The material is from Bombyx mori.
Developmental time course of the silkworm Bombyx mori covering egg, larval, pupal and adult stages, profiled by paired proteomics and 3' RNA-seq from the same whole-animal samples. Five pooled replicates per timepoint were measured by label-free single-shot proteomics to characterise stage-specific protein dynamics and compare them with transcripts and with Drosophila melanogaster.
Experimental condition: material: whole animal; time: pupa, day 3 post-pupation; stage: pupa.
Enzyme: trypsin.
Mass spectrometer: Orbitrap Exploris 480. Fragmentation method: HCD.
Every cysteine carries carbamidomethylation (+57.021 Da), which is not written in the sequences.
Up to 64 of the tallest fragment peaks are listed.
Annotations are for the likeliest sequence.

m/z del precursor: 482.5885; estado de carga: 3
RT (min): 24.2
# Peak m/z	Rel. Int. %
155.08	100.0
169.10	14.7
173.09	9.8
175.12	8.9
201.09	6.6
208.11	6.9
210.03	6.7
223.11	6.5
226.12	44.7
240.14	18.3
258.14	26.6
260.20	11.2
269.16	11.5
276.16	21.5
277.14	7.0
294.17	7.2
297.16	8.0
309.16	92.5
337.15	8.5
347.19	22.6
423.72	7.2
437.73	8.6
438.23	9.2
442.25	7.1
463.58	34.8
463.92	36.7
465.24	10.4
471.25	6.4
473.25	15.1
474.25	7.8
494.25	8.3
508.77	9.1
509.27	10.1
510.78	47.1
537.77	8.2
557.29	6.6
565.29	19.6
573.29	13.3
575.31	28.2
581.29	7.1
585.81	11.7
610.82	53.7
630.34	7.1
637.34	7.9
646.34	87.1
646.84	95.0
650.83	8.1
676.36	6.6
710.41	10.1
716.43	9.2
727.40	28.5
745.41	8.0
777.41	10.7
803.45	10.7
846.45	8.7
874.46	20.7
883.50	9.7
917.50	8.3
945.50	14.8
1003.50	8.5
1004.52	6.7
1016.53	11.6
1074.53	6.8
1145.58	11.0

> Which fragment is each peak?
b2 155.08, y12²⁺ isotope 646.84, y12²⁺ 646.34, y11²⁺ 610.82, y9²⁺ 510.78, b3 226.12, y13³⁺ isotope 463.92, y13³⁺ 463.58, y7 727.40, y10²⁺ 575.31, y2-H2O 258.14, y3 347.19, y2 276.16, int(PAA) 240.14, int(PA) 169.10, b12²⁺ 585.81, a4 269.16, int(AE-CO) 173.09, y8 883.50, int(AEHR) 494.25, b4 297.16, y12-H2O²⁺ 637.34, int(HR) 294.17, y6 630.34, int(PPSVAE) 581.29, y8²⁺ 442.25, b3-H2O 208.11, int(AE) 201.09

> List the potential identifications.
GPAAEHRPPSVAEK (confident, 99%)